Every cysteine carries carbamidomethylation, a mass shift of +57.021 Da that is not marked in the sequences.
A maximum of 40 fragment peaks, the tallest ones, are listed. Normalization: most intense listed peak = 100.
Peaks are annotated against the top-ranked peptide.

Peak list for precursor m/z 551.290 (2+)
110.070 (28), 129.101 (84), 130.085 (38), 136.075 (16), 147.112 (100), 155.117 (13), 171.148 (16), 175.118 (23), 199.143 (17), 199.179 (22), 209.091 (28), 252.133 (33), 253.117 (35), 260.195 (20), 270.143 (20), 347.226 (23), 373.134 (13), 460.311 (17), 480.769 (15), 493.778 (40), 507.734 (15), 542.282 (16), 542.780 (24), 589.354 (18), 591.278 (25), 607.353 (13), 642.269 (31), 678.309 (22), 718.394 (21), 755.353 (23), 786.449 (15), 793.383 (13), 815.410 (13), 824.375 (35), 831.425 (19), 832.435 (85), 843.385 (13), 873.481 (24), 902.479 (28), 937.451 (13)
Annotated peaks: 147.112 y1 +K | 260.195 y2 +I | 347.226 y3 +S | 460.311 y4 +L | 589.354 y5 +E | 718.394 y6 +E | 832.435 y7 +N | 480.769 y8^2+ +K | 270.143 b2 +[+26.0157]-DK | 642.269 b5 +NEE | 755.353 b6 +L | 129.101 y1-H2O | 130.085 y1-NH3 | 815.410 y7-NH3 | 252.133 b2-H2O | 253.117 b2-NH3 | 824.375 b7-H2O | 937.451 b8-H2O | 542.282 prec-H2O^2+ | 542.780 prec-NH3^2+ | 373.134 int NEE
Possible sequences: {"[+26.0157]-DKNEELSIK": "90%"}
Mods: an acetaldehyde adduct on the N-terminus; Calculated mass: 1100.5714 Da; Cleavages seen: 8 of 8; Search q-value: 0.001; Species: Flavobacterium johnsoniae; Observed mass: 1100.565 Da; Residues the ladder does not order: none

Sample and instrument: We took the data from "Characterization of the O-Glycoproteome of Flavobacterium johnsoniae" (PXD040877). Species of origin: Flavobacterium johnsoniae UW101. Conditions of this sample: strain: UW101; material: soluble fraction; extract: SDS-PAGE gel bands, trypsin digest. Peptides were produced with trypsin as the protease. Recorded on Orbitrap Fusion Lumos.